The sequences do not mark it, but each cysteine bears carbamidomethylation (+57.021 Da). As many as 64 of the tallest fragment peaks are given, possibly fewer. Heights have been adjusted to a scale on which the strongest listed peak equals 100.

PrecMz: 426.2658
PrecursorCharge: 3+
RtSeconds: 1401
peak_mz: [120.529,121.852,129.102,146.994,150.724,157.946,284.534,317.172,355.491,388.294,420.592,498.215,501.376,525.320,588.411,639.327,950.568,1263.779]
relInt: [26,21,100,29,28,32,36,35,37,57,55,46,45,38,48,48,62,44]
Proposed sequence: KVVSSSTSLLKK
Estimated probability: 0.90
PTMs: none
Formula: C56H105N15O18
Calculated mass: 1275.7762 Da
Mass error: -0.5 ppm
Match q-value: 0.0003
From protein: Inositol-1-monophosphatase (suhB3, A0A0D8FS16)
Residues: 134-145
Neutral mass: 1275.776 Da
Matched peaks: 388.294: y3 | 501.376: y4 | 588.411: y5 | 950.568: y9 | 525.320: y10++ | 129.102: y1-H2O | 420.592: precursor-NH3+++

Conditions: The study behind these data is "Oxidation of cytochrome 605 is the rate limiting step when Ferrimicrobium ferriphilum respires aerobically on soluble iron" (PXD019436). Taxonomy: Ferrimicrobium acidiphilum DSM 19497. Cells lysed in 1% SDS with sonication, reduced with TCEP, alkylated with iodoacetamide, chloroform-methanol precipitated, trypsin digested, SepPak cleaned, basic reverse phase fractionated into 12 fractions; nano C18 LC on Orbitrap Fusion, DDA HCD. Recorded for this sample: strain: DSM 19497; material: cells. The sample was digested using trypsin. Precursors were fragmented using HCD; instrument: Orbitrap Fusion.